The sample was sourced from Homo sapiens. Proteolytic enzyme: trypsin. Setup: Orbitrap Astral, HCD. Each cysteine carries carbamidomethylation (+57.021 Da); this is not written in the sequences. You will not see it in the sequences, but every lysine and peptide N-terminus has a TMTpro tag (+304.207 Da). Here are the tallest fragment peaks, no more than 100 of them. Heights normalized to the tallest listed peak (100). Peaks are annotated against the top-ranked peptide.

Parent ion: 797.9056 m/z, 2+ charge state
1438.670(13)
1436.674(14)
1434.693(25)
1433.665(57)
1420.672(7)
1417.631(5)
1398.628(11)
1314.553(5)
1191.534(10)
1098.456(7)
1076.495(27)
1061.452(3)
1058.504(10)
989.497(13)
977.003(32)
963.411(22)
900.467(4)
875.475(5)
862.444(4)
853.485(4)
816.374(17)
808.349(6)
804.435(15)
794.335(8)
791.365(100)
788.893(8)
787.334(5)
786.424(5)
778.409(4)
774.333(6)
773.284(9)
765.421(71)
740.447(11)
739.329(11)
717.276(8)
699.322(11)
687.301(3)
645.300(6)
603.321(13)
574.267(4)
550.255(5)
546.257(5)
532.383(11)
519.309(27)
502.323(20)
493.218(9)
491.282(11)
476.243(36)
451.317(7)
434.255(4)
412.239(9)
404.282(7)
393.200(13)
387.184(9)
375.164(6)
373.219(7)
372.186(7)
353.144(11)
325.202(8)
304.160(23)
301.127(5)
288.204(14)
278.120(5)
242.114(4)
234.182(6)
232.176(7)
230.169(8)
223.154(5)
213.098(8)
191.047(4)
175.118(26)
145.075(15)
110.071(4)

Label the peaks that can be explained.
175.12 y1+ +R, 304.16 y2+ +E, 476.24 y4+ +AT, 791.37 y6+ +WE, 963.41 y8+ +GD, 1076.50 y9+ +L, 1191.53 y10+ +D, 404.28 b1+ +V, 519.31 b2+ +D, 804.44 b5+ +LGD, 1420.67 b10+, 774.33 y6-NH3+, 387.18 y6-H2O++, 786.42 b5-H2O+, 788.89 parent-H2O++

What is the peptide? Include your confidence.
VDLGDWEATER
How sure: 99%
Other contenders: -